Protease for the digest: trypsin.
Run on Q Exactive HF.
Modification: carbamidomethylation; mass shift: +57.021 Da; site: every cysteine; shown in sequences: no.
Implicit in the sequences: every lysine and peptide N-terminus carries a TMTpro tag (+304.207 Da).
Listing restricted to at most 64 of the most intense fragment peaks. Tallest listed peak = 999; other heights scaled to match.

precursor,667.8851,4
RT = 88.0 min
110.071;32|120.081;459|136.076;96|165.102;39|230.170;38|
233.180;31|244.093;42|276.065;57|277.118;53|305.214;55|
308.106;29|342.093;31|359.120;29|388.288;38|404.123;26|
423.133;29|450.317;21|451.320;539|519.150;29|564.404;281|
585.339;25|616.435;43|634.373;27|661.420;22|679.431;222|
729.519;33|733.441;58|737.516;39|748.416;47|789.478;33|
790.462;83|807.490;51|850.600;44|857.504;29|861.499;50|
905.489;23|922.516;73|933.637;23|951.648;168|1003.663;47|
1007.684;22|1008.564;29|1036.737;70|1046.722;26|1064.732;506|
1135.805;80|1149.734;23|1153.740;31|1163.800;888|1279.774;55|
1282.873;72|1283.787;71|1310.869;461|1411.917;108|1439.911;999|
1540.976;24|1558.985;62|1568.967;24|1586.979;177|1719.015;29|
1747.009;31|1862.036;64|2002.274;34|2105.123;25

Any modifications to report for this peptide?
No.

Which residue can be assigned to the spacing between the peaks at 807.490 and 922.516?
The gap comes to 115.026. The residue that fits is aspartate (D), residue mass 115.027.

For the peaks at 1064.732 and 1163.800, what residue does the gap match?
The two peaks differ by 99.068; this matches valine (V), residue mass 99.068.

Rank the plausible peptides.
  KLTLVFEFCDQDLK (confident, 99%)

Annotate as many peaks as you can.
{"y1 +K": 451.320, "y2 +L": 564.404, "y3 +D": 679.431, "y4 +Q": 807.490, "y5 +D": 922.516, "b1 +K": 737.516, "b2 +L": 850.600, "b3 +T": 951.648, "b4 +L": 1064.732, "b5 +V": 1163.800, "b6 +F": 1310.869, "b7 +E": 1439.911, "b8 +F": 1586.979, "b9 +C": 1747.009, "b10 +D": 1862.036, "b12 +QD": 2105.123, "y3-H2O": 661.420, "y4-H2O": 789.478, "y4-NH3": 790.462, "y5-NH3": 905.489, "b3-H2O": 933.637, "b4-H2O": 1046.722, "b8-H2O": 1568.967, "a4": 1036.737, "a5": 1135.805, "a6": 1282.873, "a7": 1411.917, "a8": 1558.985, "a9": 1719.015, "int. DQ": 244.093, "int. CD": 276.065, "int. FE": 277.118, "int. FC": 308.106, "int. DQD": 359.120, "int. CDQ": 404.123, "int. FCD": 423.133, "int. CDQD": 519.150, "immonium F": 120.081, "intact tag": 305.214}